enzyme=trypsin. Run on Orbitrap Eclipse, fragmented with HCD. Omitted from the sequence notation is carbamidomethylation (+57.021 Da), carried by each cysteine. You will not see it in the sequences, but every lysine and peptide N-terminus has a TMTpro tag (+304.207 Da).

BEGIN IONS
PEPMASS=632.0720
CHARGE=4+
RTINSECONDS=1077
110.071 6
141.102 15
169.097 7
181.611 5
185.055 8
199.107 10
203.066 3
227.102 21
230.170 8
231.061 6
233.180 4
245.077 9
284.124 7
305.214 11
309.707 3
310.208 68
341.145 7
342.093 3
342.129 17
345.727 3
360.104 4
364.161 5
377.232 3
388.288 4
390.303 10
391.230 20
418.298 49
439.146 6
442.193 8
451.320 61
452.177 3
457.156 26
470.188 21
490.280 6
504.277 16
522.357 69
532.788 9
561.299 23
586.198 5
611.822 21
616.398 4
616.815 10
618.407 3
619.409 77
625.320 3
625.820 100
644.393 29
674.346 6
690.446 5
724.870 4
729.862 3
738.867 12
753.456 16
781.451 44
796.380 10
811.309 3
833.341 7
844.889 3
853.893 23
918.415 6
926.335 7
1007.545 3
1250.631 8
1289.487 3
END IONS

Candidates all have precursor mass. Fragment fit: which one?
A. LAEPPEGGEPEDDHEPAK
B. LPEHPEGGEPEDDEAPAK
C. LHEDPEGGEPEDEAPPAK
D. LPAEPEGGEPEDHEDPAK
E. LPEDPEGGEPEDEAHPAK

B. Matched b and y ions per candidate: 5 for A, 21 for B, 5 for C, 5 for D and 6 for E.

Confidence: 99%
Identified fragments:
| m/z | ion |
|---|---|
| 451.320 | y1 +K |
| 522.357 | y2 +A |
| 619.409 | y3 +P |
| 310.208 | y3^2 |
| 690.446 | y4 +A |
| 345.727 | y4^2 |
| 418.298 | b1 +L |
| 644.393 | b3 +PE |
| 781.451 | b4 +H |
| 391.230 | b4^2 |
| 1007.545 | b6 +PE |
| 504.277 | b6^2 |
| 532.788 | b7^2 +G |
| 561.299 | b8^2 +G |
| 1250.631 | b9 +E |
| 625.820 | b9^2 |
| 674.346 | b10^2 +P |
| 738.867 | b11^2 +E |
| 796.380 | b12^2 +D |
| 853.893 | b13^2 +D |
| 918.415 | b14^2 +E |
| 616.815 | b9-H2O^2 |
| 729.862 | b11-H2O^2 |
| 844.889 | b13-H2O^2 |
| 390.303 | a1 |
| 616.398 | a3 |
| 753.456 | a4 |
| 141.102 | int AP-CO |
| 169.097 | int AP |
| 199.107 | int PE-CO |
| 203.066 | int DD-CO |
| 227.102 | int PE |
| 231.061 | int DD |
| 245.077 | int ED |
| 284.124 | int PEG |
| 341.145 | int PEGG |
| 342.093 | int EDD-H2O |
| 342.129 | int PED |
| 360.104 | int EDD |
| 364.161 | int PEH |
| 457.156 | int PEDD |
| 470.188 | int PEGGE |
| 586.198 | int PEDDE |
| 110.071 | immonium H |
| 305.214 | intact tag |